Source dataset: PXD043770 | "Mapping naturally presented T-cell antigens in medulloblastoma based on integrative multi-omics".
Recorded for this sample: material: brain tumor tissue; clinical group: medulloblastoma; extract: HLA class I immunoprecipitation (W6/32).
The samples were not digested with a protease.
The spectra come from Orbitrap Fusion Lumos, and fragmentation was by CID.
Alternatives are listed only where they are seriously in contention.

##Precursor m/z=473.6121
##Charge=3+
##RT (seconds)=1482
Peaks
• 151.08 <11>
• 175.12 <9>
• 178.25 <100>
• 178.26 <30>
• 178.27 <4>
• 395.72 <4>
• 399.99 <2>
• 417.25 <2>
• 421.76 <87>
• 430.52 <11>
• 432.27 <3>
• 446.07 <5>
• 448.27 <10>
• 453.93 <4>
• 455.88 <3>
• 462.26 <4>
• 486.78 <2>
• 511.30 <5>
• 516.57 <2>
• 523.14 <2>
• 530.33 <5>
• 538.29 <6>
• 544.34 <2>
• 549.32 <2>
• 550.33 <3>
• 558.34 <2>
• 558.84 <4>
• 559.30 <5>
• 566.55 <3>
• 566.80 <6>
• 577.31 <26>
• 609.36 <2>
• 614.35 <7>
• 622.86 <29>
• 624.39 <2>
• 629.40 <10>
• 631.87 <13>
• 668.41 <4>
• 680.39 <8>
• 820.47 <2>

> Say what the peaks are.
y1 = 175.12, y3 = 417.25, y4 = 530.33, y5 = 629.40, y7²⁺ = 421.76, y9²⁺ = 550.33, y10²⁺ = 631.87, b3 = 448.27, b4 = 577.31, b6²⁺ = 395.72, b9²⁺ = 558.34, b10²⁺ = 622.86, b4-H2O = 559.30, b10-NH3²⁺ = 614.35, a4 = 549.32

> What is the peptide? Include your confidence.
1. RYKEGRVILER - 99%

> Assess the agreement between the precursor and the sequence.
Calculated m/z 473.6124 implies an error of -0.6 ppm.